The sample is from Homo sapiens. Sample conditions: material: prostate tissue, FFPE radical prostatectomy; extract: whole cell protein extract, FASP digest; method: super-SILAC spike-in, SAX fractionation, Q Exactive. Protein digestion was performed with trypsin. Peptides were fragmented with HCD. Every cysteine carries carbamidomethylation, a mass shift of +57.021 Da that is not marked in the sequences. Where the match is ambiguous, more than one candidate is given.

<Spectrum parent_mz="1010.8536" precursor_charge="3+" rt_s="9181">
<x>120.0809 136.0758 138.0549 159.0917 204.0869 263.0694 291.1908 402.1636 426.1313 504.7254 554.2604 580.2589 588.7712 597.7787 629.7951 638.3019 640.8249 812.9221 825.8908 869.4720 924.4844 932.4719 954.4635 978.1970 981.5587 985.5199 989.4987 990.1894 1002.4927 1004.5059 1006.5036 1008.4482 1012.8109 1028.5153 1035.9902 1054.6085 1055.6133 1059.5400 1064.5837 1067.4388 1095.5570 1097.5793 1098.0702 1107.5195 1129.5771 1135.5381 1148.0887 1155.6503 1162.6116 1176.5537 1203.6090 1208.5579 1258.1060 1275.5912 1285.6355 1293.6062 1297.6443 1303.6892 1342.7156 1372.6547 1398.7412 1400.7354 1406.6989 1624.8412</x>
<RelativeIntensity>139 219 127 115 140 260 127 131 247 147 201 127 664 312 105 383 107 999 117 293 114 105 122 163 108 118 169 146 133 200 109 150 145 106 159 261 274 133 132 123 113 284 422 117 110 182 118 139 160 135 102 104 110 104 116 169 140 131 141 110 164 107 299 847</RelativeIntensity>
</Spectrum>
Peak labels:
ion	m/z
y(8)	1054.6085
y(9)	1155.6503
y(12)	1398.7412
y(14)	1624.8412
y(14)^2	812.9221
y(15)^2	869.4720
b(2)	263.0694
b(3)	426.1313
b(8)	1008.4482
b(8)^2	504.7254
b(9)	1107.5195
b(9)^2	554.2604
b(10)^2	597.7787
b(11)	1293.6062
b(12)	1406.6989
b(10)-18	1176.5537
b(10)-18^2	588.7712
b(11)-18	1275.5912
b(11)-18^2	638.3019
imm(F)	120.0809
imm(Y)	136.0758
y(8)+i	1055.6133
Leading candidate: M(ox)DYPKQTQVSVLPEGGETPLFKQFFK
Est. probability: 0.90
Modified residues: oxidation on M1
Precursor error: +6.0 ppm
Explained intensity: 53%
Backbone bonds with an ion: 10 of 25
Protein's organism: Homo sapiens
Measured neutral mass: 3029.539 Da